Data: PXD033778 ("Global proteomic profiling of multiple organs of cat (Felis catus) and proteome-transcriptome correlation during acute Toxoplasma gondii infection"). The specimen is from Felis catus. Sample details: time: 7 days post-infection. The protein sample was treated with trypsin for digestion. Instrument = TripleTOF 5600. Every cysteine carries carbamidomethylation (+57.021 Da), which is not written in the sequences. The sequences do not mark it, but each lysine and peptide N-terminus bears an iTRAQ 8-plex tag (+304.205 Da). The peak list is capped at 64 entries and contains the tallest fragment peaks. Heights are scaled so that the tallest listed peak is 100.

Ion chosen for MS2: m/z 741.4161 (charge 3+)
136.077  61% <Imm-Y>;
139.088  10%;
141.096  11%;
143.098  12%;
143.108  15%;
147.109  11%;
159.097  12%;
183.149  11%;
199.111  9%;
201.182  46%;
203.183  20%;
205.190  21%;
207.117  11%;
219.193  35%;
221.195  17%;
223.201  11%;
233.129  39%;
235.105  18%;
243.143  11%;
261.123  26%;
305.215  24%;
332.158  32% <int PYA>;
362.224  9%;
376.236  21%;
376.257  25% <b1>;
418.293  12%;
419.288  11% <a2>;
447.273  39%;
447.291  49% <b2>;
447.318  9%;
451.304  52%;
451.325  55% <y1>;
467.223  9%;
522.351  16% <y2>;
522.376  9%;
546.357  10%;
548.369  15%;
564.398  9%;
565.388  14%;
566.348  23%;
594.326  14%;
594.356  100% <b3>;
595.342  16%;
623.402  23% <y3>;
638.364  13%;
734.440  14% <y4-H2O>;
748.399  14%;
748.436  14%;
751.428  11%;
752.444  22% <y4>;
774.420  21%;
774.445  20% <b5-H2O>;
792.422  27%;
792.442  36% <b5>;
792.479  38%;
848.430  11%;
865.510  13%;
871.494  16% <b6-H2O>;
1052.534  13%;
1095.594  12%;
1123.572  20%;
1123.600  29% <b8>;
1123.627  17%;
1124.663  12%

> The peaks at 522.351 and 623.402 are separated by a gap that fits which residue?
Observed difference: 101.051. Matching residue: threonine (T). Residue mass: 101.048.

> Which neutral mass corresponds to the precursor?
2221.226 Da, from (m/z − 1.00728) × 3.

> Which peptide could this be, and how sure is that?
AAFPTPYAYAIETAK - high, 99%

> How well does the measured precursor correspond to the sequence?
With a calculated m/z of 741.4154, the error comes to +0.9 ppm.

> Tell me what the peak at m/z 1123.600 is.
Assignment for m/z 1123.600: b8, i.e. the first 8 residues (AAFPTPYA), charge 1+.